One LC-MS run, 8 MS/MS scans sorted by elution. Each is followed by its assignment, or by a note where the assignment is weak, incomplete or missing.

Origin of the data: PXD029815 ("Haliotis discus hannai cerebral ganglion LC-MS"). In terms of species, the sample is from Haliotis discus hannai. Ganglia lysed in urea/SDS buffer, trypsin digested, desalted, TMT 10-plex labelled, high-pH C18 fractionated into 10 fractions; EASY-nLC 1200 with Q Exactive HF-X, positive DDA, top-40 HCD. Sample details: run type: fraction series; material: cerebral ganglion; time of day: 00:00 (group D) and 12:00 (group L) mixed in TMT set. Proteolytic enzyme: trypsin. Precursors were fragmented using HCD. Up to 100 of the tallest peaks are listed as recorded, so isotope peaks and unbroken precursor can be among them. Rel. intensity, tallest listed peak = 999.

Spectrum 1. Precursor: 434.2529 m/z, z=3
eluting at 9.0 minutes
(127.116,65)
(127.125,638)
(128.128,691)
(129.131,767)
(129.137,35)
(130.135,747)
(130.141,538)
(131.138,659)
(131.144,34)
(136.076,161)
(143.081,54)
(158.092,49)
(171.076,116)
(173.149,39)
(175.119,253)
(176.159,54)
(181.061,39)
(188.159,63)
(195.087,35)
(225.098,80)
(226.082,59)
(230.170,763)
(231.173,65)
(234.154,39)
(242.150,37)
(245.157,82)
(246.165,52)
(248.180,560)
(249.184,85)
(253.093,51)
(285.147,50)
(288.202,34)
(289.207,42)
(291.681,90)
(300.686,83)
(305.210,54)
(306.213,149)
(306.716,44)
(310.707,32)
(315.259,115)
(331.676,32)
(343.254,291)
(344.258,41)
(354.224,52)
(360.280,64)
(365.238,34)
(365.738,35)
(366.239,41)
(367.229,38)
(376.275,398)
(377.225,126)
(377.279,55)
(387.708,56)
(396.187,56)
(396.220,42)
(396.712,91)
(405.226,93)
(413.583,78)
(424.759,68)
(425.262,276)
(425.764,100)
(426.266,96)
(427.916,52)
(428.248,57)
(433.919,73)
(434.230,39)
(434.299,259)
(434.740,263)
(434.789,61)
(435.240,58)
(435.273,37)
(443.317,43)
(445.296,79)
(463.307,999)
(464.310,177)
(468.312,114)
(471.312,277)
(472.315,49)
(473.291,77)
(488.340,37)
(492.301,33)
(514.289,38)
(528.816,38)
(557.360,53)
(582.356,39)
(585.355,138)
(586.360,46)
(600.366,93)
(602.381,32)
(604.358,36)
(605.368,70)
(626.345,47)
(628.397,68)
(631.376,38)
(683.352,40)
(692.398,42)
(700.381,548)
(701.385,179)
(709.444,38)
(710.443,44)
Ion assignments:
mz,ion
376.275,y1 +K(tmt)
463.307,y2 +S
600.366,y3 +H
300.686,y3 2+
343.254,b1 +(tmt)-L
471.312,b2 +Q
585.355,b3 +N
700.381,b4 +D
445.296,y2-H2O
582.356,y3-H2O
291.681,y3-H2O 2+
683.352,b4-NH3
315.259,a1
443.317,a2
557.360,a3
427.916,parent-H2O 3+
433.919,parent 3+
230.170,cleaved tag
127.125,reporter ion
128.128,reporter ion
129.131,reporter ion
129.137,reporter ion
130.135,reporter ion
130.141,reporter ion
131.138,reporter ion
131.144,reporter ion
231.173,cleaved tag iso1
344.258,b1 iso1
377.279,y1 iso1
428.248,parent-H2O 3+ iso1
464.310,y2 iso1
472.315,b2 iso1
586.360,b3 iso1
701.385,b4 iso1
Ranked matches:
1. (tmt)-LQNDHSK(tmt) with an M+1 precursor (confidence 98%)
Monoisotopic mass: 1298.7348 Da | Intensity explained: 63% | Backbone bonds with an ion: 6 of 6 | Protein: Hemocyanin type 1 (A0A7R6RYX0) | Location: 2953-2959 | Observed mass: 1299.737 Da (M+1 peak) | Residues whose order the peaks leave open: none

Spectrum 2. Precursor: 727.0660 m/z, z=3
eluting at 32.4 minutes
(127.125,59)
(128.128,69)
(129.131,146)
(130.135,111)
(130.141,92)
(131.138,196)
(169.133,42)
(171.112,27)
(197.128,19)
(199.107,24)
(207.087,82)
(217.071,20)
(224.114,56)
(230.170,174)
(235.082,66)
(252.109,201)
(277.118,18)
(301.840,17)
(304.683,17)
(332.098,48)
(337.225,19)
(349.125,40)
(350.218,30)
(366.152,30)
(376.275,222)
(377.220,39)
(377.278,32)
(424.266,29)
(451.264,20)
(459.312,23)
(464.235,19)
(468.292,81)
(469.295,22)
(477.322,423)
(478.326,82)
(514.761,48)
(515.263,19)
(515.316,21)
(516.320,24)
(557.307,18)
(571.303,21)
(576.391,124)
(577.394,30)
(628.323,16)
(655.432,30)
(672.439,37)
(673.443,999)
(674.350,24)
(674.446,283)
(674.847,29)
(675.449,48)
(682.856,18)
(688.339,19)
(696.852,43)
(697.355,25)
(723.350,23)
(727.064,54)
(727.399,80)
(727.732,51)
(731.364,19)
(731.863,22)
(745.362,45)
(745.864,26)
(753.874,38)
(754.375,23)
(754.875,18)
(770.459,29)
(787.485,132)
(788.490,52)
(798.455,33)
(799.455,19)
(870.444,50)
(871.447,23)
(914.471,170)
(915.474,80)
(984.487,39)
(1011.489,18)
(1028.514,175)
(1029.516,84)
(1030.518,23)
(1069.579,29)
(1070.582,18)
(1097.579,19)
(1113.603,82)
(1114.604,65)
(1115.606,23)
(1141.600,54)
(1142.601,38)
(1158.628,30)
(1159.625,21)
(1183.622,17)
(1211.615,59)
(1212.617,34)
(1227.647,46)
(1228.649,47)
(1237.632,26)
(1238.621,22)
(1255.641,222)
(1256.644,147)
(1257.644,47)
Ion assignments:
mz,ion
376.275,y1 +K(tmt)
477.322,y2 +T
576.391,y3 +V
673.443,y4 +P
337.225,y4 2+
787.485,y5 +N
199.107,b2 +TP
468.292,b4 +LR
914.471,b8
1028.514,b9 +N
514.761,b9 2+
1141.600,b10 +I
571.303,b10 2+
1255.641,b11 +N
628.323,b11 2+
696.852,b12 2+ +H
753.874,b13 2+ +N
459.312,y2-H2O
655.432,y4-H2O
770.459,y5-NH3
451.264,b4-NH3
1011.489,b9-NH3
1237.632,b11-H2O
688.339,b12-NH3 2+
745.362,b13-NH3 2+
171.112,a2
1113.603,a10
1227.647,a11
727.064,parent 3+
169.133,internal PV-CO
197.128,internal PV
224.114,internal NH-CO
252.109,internal NH
366.152,internal NHN
230.170,cleaved tag
127.125,reporter ion
128.128,reporter ion
129.131,reporter ion
130.135,reporter ion
130.141,reporter ion
131.138,reporter ion
377.278,y1 iso1
469.295,b4 iso1
478.326,y2 iso1
515.263,b9 2+ iso1
577.394,y3 iso1
674.446,y4 iso1
675.449,y4 iso2
697.355,b12 2+ iso1
727.399,parent 3+ iso1
727.732,parent 3+ iso2
745.864,b13-NH3 2+ iso1
754.375,b13 2+ iso1
754.875,b13 2+ iso2
788.490,y5 iso1
915.474,b8 iso1
1029.516,b9 iso1
1030.518,b9 iso2
1114.604,a10 iso1
1115.606,a10 iso2
1142.601,b10 iso1
1228.649,a11 iso1
1256.644,b11 iso1
1257.644,b11 iso2
Ranked matches:
1. TPLRPFSDNINHNPVTK(tmt) (confidence 99%)
Monoisotopic mass: 2178.1748 Da | Intensity explained: 84% | Backbone bonds with an ion: 11 of 16 | Protein: Hemocyanin type 1 (A0A7R6RYX0) | Location: 2753-2769 | Observed mass: 2178.176 Da | Residues whose order the peaks leave open: T1-P2, L3-R4, P5-D8

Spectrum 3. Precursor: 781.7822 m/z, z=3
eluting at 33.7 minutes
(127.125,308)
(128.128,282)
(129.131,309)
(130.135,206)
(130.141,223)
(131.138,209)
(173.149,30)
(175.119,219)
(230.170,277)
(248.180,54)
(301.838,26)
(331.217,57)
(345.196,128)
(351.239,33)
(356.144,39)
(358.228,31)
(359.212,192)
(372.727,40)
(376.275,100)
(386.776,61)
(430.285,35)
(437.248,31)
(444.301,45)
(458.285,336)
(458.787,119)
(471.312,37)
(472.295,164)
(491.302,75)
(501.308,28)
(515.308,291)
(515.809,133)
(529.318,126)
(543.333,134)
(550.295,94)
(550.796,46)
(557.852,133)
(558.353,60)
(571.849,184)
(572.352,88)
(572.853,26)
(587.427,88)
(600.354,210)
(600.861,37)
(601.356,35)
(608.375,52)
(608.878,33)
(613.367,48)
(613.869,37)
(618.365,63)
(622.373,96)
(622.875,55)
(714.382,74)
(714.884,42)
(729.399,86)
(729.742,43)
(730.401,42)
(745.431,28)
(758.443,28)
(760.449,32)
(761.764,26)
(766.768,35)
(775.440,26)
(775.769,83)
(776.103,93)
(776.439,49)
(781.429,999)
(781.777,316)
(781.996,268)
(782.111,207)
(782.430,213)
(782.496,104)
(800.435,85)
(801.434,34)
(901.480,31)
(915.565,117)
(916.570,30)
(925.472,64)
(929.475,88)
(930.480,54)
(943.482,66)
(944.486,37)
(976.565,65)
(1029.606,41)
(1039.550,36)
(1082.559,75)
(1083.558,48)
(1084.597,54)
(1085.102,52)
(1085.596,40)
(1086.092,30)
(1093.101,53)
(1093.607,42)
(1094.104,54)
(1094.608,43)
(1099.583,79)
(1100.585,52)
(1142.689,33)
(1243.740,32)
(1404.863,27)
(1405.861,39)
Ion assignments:
mz,ion
175.119,y1 +R
331.217,y2 +R
444.301,y3 +L
372.727,y6 2+ +VNS
437.248,y7 2+ +E
1099.583,y9 +PE
550.295,y9 2+
714.382,y12 2+ +NLT
587.427,b1 +(tmt)-K(tmt)
351.239,b2 2+ +N
915.565,b4 +VD
458.285,b4 2+
1029.606,b5 +N
515.308,b5 2+
1142.689,b6 +L
571.849,b6 2+
1243.740,b7 +T
622.373,b7 2+
1084.597,b15 2+
1082.559,y9-NH3
613.367,b7-H2O 2+
775.440,parent-H2O 3+
775.769,parent-NH3 3+
356.144,internal PEE
230.170,cleaved tag
127.125,reporter ion
128.128,reporter ion
129.131,reporter ion
130.135,reporter ion
130.141,reporter ion
131.138,reporter ion
458.787,b4 2+ iso1
515.809,b5 2+ iso1
550.796,y9 2+ iso1
572.352,b6 2+ iso1
572.853,b6 2+ iso2
613.869,b7-H2O 2+ iso1
622.875,b7 2+ iso1
714.884,y12 2+ iso1
776.103,parent-NH3 3+ iso1
776.439,parent-NH3 3+ iso2
916.570,b4 iso1
1083.558,y9-NH3 iso1
1085.102,b15 2+ iso1
1085.596,b15 2+ iso2
1086.092,b15 2+ iso3
1100.585,y9 iso1
Ranked matches:
1. (tmt)-K(tmt)NVDNLTPEEVNSLRR with an M+1 precursor (confidence 99%)
Monoisotopic mass: 2341.3120 Da | Intensity explained: 49% | Backbone bonds with an ion: 11 of 15 | Protein: Hemocyanin type 2 (A0A7R6MNQ8) | Location: 817-832 | Observed mass: 2342.325 Da (M+1 peak) | Residues whose order the peaks leave open: V3-D4, P8-E9, V11-S13

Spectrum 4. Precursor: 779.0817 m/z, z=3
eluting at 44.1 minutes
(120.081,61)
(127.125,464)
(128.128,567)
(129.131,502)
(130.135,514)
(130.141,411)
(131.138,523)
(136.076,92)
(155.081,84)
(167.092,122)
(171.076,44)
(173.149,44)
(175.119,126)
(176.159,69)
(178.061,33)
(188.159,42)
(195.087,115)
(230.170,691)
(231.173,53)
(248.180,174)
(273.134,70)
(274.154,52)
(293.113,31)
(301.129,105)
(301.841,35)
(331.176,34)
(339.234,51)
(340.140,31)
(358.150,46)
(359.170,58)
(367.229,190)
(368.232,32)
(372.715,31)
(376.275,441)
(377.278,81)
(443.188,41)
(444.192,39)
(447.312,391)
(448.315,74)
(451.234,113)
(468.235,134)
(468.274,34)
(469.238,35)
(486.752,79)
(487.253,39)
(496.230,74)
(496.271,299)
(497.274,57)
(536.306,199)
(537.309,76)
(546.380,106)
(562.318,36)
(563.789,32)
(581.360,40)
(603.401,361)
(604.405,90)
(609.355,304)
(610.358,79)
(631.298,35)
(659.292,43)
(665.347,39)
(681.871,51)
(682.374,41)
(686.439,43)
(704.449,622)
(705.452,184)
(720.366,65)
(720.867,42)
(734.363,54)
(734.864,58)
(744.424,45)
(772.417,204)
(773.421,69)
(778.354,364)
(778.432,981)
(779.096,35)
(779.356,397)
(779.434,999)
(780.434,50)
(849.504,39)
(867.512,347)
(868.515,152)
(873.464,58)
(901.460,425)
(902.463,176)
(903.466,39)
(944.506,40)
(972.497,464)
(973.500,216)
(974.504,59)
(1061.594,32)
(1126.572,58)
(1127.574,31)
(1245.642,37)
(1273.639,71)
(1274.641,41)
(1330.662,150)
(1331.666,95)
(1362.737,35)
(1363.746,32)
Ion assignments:
mz,ion
376.275,y1 +K(tmt)
447.312,y2 +A
546.380,y3 +V
603.401,y4 +G
704.449,y5 +T
867.512,y6 +Y
1061.594,y8 +GH
1362.737,y11 +PGF
681.871,y11 2+
367.229,b1 +(tmt)-H
496.271,b2 +E
609.355,b3 +L
772.417,b4 +Y
901.460,b5 +E
451.234,b5 2+
972.497,b6 +A
486.752,b6 2+
1126.572,b8 +PG
563.789,b8 2+
1273.639,b9 +F
1330.662,b10 +G
734.363,b11 2+ +H
686.439,y5-H2O
849.504,y6-H2O
339.234,a1
468.274,a2
581.360,a3
744.424,a4
873.464,a5
944.506,a6
1245.642,a9
155.081,internal PG
167.092,internal GH-CO
195.087,internal GH
273.134,internal HY-CO
293.113,internal YE
301.129,internal HY
358.150,internal GHY
359.170,internal PGFG
496.230,internal PGFGH
659.292,internal PGFGHY
120.081,imm. F
136.076,imm. Y
230.170,cleaved tag
127.125,reporter ion
128.128,reporter ion
129.131,reporter ion
130.135,reporter ion
130.141,reporter ion
131.138,reporter ion
231.173,cleaved tag iso1
368.232,b1 iso1
377.278,y1 iso1
448.315,y2 iso1
487.253,b6 2+ iso1
497.274,b2 iso1
604.405,y4 iso1
610.358,b3 iso1
682.374,y11 2+ iso1
705.452,y5 iso1
734.864,b11 2+ iso1
773.421,b4 iso1
868.515,y6 iso1
902.463,b5 iso1
903.466,b5 iso2
973.500,b6 iso1
974.504,b6 iso2
1127.574,b8 iso1
1274.641,b9 iso1
1331.666,b10 iso1
1363.746,y11 iso1
Ranked matches:
1. (tmt)-HELYEAPGFGHYTGVAK(tmt) with an M+1 precursor (confidence 99%)
Monoisotopic mass: 2333.2210 Da | Intensity explained: 73% | Backbone bonds with an ion: 15 of 16 | Protein: Hemocyanin type 2 (A0A7R6MNQ8) | Location: 954-970 | Observed mass: 2334.223 Da (M+1 peak) | Residues whose order the peaks leave open: P7-G8

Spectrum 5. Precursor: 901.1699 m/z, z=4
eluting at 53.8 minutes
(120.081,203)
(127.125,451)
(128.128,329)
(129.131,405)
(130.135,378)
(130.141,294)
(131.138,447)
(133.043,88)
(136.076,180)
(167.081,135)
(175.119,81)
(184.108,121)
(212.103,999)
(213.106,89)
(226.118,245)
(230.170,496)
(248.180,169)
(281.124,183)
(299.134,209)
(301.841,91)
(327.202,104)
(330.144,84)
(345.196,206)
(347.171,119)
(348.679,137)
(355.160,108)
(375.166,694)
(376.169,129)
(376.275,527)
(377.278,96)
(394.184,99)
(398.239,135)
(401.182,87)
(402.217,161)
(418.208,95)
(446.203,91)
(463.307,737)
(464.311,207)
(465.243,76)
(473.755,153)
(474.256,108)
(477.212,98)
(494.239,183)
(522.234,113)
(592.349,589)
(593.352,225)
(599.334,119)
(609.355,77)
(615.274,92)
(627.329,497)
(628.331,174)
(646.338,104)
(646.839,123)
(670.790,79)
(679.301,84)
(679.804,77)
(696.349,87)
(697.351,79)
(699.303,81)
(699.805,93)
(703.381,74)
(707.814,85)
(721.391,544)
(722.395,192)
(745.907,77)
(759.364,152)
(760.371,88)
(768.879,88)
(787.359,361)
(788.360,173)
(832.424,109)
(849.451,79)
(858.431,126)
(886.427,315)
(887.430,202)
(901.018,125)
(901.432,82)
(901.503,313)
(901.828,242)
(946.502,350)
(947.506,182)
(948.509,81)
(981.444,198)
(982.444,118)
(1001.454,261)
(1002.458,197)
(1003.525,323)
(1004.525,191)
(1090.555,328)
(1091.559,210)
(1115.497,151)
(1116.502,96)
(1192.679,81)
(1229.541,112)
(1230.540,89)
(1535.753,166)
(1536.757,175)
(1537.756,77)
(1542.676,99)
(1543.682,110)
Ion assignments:
mz,ion
376.275,y1 +K(tmt)
463.307,y2 +S
592.349,y3 +E
721.391,y4 +E
849.451,y5 +Q
946.502,y6 +P
473.755,y6 2+
1003.525,y7 +G
1090.555,y8 +S
1535.753,y12
345.196,b1 +(tmt)-D
402.217,b2 +G
627.329,b4 +PQ
787.359,b5 +C(cam)
886.427,b6 +V
1001.454,b7 +D
1115.497,b8 +N
1229.541,b9 +N
1542.676,b13
703.381,y4-H2O
832.424,y5-NH3
465.243,y6-NH3 2+
599.334,a4
759.364,a5
858.431,a6
184.108,internal PN-CO
212.103,internal PN
226.118,internal PQ
281.124,internal PNS-H2O
299.134,internal PNS
355.160,internal PQE
375.166,internal PNY
446.203,internal APNY
522.234,internal PNYF
120.081,imm. F
133.043,imm. C(cam)
136.076,imm. Y
230.170,cleaved tag
127.125,reporter ion
128.128,reporter ion
129.131,reporter ion
130.135,reporter ion
130.141,reporter ion
131.138,reporter ion
213.106,internal PN iso1
376.169,internal PNY iso1
377.278,y1 iso1
464.311,y2 iso1
474.256,y6 2+ iso1
593.352,y3 iso1
628.331,b4 iso1
722.395,y4 iso1
760.371,a5 iso1
788.360,b5 iso1
887.430,b6 iso1
947.506,y6 iso1
948.509,y6 iso2
1002.458,b7 iso1
1004.525,y7 iso1
1091.559,y8 iso1
1116.502,b8 iso1
1230.540,b9 iso1
1536.757,y12 iso1
1537.756,y12 iso2
1543.682,b13 iso1
Ranked matches:
1. (tmt)-DGPQC(cam)VDNNQGGAPNYFPNSFSGPQEESK(tmt) with an M+3 precursor (confidence 90%)
2. (tmt)-DGPQC(cam)VDNNQGGAPN(deam)YFPNSFSGPQEESK(tmt) with an M+2 precursor (confidence 10%)
Monoisotopic mass: 3597.6472 Da | Intensity explained: 80% | Backbone bonds with an ion: 18 of 28 | Protein: Catalase (cat, A0A8K1T1K0) | Location: 386-414 | Observed mass: 3600.650 Da (M+3 peak) | Residues whose order the peaks leave open: P3-Q4, Q10-A13, P14-F17, P18-F21

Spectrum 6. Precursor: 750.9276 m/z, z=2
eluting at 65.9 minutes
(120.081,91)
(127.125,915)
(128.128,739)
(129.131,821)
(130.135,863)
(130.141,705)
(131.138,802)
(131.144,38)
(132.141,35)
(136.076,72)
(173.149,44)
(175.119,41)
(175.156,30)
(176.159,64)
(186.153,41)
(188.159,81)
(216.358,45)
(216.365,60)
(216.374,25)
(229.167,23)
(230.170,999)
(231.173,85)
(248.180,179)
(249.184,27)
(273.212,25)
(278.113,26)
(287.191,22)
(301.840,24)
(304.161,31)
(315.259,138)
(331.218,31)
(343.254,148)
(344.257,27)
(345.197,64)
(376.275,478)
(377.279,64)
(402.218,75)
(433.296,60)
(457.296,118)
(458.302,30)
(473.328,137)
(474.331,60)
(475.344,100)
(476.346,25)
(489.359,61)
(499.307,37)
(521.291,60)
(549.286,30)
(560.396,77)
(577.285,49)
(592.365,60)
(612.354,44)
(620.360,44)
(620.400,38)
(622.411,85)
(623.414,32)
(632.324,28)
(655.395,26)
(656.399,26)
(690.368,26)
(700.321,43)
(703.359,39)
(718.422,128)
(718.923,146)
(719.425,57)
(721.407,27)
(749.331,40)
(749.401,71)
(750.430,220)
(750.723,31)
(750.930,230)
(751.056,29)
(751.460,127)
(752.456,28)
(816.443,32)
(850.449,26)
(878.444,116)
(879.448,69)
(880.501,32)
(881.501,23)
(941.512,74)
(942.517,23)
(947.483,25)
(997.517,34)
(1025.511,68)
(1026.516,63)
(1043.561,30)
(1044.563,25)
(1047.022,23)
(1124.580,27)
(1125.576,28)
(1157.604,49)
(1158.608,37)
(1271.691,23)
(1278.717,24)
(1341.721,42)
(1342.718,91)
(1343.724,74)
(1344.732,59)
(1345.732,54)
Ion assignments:
mz,ion
376.275,y1 +K(tmt)
475.344,y2 +V
622.411,y3 +F
880.501,y5 +EE
1043.561,y6 +Y
1157.604,y7 +N
343.254,b1 +(tmt)-I
457.296,b2 +N
620.360,b3 +Y
878.444,b5 +EE
1025.511,b6 +F
1124.580,b7 +V
315.259,a1
592.365,a3
850.449,a5
997.517,a6
750.430,parent 2+
120.081,imm. F
136.076,imm. Y
230.170,cleaved tag
127.125,reporter ion
128.128,reporter ion
129.131,reporter ion
130.135,reporter ion
130.141,reporter ion
131.138,reporter ion
131.144,reporter ion
132.141,reporter ion iso1
231.173,cleaved tag iso1
344.257,b1 iso1
377.279,y1 iso1
458.302,b2 iso1
476.346,y2 iso1
623.414,y3 iso1
750.930,parent 2+ iso1
879.448,b5 iso1
881.501,y5 iso1
1026.516,b6 iso1
1044.563,y6 iso1
1125.576,b7 iso1
1158.608,y7 iso1
Ranked matches:
1. (tmt)-INYEEFVK(tmt) with an M+1 precursor (confidence 98%)
Monoisotopic mass: 1498.8437 Da | Intensity explained: 74% | Backbone bonds with an ion: 6 of 7 | Protein: Calmodulin-like protein 3 (A0A565DC68) | Location: 278-285 | Observed mass: 1499.841 Da (M+1 peak) | Residues whose order the peaks leave open: none

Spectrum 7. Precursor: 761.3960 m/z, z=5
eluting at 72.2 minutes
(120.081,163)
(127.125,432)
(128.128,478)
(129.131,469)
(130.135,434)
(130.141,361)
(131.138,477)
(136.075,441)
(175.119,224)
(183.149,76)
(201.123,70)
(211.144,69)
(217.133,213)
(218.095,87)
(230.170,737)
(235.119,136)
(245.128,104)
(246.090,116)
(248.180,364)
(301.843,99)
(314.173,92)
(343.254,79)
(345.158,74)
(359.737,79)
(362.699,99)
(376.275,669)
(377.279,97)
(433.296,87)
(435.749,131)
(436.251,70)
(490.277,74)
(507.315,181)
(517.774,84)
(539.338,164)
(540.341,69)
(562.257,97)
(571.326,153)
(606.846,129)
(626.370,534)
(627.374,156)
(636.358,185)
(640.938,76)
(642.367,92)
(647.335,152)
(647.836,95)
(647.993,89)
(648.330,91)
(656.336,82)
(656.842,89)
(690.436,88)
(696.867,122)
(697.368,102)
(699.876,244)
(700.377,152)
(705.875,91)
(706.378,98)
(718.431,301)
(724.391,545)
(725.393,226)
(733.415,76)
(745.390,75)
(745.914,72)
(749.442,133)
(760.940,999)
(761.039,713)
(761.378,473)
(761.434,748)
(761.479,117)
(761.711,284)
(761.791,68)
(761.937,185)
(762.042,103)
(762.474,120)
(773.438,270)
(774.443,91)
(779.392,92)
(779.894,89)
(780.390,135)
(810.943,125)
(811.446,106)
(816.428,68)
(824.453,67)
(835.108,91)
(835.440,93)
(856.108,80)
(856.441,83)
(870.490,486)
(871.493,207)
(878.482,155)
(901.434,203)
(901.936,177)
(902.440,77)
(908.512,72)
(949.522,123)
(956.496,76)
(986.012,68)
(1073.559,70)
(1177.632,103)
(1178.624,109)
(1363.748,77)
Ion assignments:
mz,ion
376.275,y1 +K(tmt)
539.338,y2 +Y
626.370,y3 +S
773.438,y4 +F
870.490,y5 +P
435.749,y5 2+
878.482,y10 2+
359.737,b2 2+ +(tmt)-MK(tmt)
571.326,b5 2+ +PYY
606.846,b6 2+ +A
642.367,b7 2+ +A
699.876,b8 2+ +D
901.434,b12 2+
120.081,imm. F
136.075,imm. Y
230.170,cleaved tag
127.125,reporter ion
128.128,reporter ion
129.131,reporter ion
130.135,reporter ion
130.141,reporter ion
131.138,reporter ion
377.279,y1 iso1
436.251,y5 2+ iso1
540.341,y2 iso1
627.374,y3 iso1
700.377,b8 2+ iso1
774.443,y4 iso1
871.493,y5 iso1
901.936,b12 2+ iso1
902.440,b12 2+ iso2
Ranked matches:
1. (tmt)-MK(tmt)PYYAADC(cam)AGDLMK(tmt)FPM(ox)HPFSYK(tmt) with an M+2 precursor (confidence 65%)
2. (tmt)-MK(tmt)PYYAADC(cam)AGDLMK(tmt)FP(ox)MHPFSYK(tmt) with an M+2 precursor (confidence 20%)
3. (tmt)-MK(tmt)PYYAADC(cam)AGDLM(ox)K(tmt)FPMHPFSYK(tmt) with an M+2 precursor (confidence 10%)
4. (tmt)-MK(tmt)PYYAADC(cam)AGDLMK(tmt)FPMH(ox)PFSYK(tmt) with an M+2 precursor (confidence 5%)
Protein: Hemocyanin type 1 (A0A7R6RYX0) | Location: 3147-3170 | Observed mass: 3801.944 Da (M+2 peak)

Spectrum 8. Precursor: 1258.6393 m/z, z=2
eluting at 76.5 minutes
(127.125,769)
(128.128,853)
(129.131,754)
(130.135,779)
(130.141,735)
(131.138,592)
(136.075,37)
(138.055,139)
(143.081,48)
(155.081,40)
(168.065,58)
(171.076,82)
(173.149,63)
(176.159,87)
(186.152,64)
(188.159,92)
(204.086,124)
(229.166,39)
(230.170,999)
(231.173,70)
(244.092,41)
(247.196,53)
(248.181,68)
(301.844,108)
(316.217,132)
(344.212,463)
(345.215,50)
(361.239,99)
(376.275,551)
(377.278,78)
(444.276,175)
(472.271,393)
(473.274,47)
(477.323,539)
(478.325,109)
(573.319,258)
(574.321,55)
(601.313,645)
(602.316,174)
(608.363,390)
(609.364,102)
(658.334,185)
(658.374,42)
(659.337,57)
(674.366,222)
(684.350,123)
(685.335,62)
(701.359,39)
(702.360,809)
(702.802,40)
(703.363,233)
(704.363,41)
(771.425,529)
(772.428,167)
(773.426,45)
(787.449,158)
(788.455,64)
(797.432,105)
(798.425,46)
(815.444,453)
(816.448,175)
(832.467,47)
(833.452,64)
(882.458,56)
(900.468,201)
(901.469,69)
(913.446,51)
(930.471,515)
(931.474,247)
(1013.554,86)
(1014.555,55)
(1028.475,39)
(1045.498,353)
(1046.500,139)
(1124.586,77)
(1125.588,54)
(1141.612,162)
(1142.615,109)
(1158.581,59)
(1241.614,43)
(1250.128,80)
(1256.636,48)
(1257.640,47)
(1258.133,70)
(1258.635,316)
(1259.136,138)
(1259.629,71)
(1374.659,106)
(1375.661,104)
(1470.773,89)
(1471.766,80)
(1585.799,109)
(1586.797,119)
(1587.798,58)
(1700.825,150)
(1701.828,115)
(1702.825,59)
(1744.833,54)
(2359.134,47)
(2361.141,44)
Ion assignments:
mz,ion
376.275,y1 +K(tmt)
477.323,y2 +T
608.363,y3 +M
771.425,y4 +Y
900.468,y5 +E
1013.554,y6 +L
1141.612,y7 +Q
1256.636,y8 +D
1470.773,y10 +LT
1585.799,y11 +D
1700.825,y12 +N(deam)
344.212,b1 +(tmt)-N
472.271,b2 +Q
601.313,b3 +E
702.360,b4 +T
815.444,b5 +I
930.471,b6 +N(deam)
1045.498,b7 +D
1158.581,b8 +L
1374.659,b10 +TD
1744.833,b13 +QLE
882.458,y5-H2O
1124.586,y7-NH3
684.350,b4-H2O
685.335,b4-NH3
797.432,b5-H2O
798.425,b5-NH3
913.446,b6-NH3
1028.475,b7-NH3
1241.614,b9-H2O
316.217,a1
444.276,a2
573.319,a3
674.366,a4
787.449,a5
1258.133,parent 2+
244.092,internal DQ
136.075,imm. Y
230.170,cleaved tag
127.125,reporter ion
128.128,reporter ion
129.131,reporter ion
130.135,reporter ion
130.141,reporter ion
131.138,reporter ion
231.173,cleaved tag iso1
345.215,b1 iso1
377.278,y1 iso1
473.274,b2 iso1
478.325,y2 iso1
574.321,a3 iso1
602.316,b3 iso1
609.364,y3 iso1
703.363,b4 iso1
704.363,b4 iso2
772.428,y4 iso1
773.426,y4 iso2
788.455,a5 iso1
816.448,b5 iso1
901.469,y5 iso1
931.474,b6 iso1
1014.555,y6 iso1
1046.500,b7 iso1
1125.588,y7-NH3 iso1
1142.615,y7 iso1
1257.640,y8 iso1
1258.635,parent 2+ iso1
1259.136,parent 2+ iso2
1259.629,parent 2+ iso3
1375.661,b10 iso1
1471.766,y10 iso1
1586.797,y11 iso1
1587.798,y11 iso2
1701.828,y12 iso1
1702.825,y12 iso2
Ranked matches:
1. (tmt)-NQETIN(deam)DLTDQLEYMTK(tmt) with an M+1 precursor (confidence 90%)
Monoisotopic mass: 2514.2565 Da | Intensity explained: 90% | Backbone bonds with an ion: 16 of 16 | Protein: Paramyosin (A0A286QYA2) | Location: 118-134 | Observed mass: 2515.264 Da (M+1 peak) | Residues whose order the peaks leave open: none